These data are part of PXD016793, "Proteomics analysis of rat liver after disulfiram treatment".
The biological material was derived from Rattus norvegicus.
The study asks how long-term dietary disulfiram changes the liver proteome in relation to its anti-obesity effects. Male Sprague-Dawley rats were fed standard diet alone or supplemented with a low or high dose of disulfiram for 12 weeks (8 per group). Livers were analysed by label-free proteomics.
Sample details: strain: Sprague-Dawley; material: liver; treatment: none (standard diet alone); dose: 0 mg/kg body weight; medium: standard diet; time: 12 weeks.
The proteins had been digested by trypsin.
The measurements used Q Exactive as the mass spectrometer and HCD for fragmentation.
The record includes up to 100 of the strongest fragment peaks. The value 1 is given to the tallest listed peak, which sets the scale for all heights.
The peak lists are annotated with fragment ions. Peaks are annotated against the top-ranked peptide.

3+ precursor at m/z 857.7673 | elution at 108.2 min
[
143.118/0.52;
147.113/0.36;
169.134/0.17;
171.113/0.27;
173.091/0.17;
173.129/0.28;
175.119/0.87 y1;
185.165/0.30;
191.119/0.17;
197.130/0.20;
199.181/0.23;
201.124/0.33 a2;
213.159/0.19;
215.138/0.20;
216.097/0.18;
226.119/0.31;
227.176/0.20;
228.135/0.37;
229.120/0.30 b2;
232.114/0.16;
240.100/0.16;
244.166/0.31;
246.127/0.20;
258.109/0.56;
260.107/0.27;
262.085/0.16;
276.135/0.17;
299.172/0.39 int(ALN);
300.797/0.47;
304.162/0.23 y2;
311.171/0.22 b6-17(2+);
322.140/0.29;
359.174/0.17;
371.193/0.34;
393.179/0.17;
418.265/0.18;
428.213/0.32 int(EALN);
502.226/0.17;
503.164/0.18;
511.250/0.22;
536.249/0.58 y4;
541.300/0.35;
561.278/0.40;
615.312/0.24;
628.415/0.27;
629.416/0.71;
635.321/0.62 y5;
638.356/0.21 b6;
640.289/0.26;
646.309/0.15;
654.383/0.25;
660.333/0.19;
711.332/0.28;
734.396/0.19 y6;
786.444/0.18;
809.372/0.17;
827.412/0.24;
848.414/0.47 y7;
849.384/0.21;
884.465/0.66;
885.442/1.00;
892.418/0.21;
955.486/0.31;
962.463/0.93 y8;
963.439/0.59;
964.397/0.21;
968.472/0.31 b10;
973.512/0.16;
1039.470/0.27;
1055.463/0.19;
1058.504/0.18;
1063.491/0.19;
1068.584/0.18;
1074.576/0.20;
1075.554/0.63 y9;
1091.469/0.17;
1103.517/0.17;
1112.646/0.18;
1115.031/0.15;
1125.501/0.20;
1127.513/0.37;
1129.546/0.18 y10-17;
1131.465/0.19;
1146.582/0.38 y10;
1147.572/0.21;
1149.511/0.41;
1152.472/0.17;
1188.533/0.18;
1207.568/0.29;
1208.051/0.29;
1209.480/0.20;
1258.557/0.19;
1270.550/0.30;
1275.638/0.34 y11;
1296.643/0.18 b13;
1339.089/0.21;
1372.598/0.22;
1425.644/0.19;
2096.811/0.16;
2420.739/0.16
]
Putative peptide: LN(deam)GRPVGEGSLSQEALNNVVTMER - moderate; LNGR(cit)PVGEGSLSQEALNNVVTMER - very weak
Species: Rattus norvegicus | Observed mass: 2570.280 Da